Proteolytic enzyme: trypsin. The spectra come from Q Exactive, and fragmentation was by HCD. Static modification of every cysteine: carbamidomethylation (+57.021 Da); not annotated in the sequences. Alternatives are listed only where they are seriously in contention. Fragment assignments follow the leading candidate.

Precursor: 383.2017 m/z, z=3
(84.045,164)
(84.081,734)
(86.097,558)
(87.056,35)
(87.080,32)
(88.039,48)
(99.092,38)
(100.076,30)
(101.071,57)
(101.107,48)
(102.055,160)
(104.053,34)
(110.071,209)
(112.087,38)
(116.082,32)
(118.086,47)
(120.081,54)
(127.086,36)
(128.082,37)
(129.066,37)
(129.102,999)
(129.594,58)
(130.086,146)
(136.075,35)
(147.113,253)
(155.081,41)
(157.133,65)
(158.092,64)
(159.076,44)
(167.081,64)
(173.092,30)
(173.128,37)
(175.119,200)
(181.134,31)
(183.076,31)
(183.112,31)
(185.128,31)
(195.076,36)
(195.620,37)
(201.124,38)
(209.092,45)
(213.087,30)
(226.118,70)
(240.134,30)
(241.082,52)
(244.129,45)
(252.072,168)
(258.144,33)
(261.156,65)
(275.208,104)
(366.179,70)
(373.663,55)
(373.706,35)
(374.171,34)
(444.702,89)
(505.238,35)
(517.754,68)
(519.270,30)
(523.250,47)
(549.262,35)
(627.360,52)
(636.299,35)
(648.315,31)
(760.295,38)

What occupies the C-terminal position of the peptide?
Lysine [K].

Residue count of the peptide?
9 residues in total.

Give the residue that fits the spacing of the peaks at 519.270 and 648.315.
Peak-to-peak difference 129.045; matches glutamate (E), residue mass 129.043.

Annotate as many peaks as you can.
imm E-18 84.045, imm K-17 84.081, imm L/I 86.097, imm D 88.039, imm K 101.107, imm E 102.055, y1-18 129.102, y2-17^2 129.594, y1-17 130.086, y1 147.113, y3^2 195.620, y2 275.208, y7-18^2 444.702, y8^2 517.754, y4 519.270, y5 648.315

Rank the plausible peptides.
LKEEEEDKK - 0.99

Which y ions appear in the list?
y1, y2, y3, y4, y5 and y8.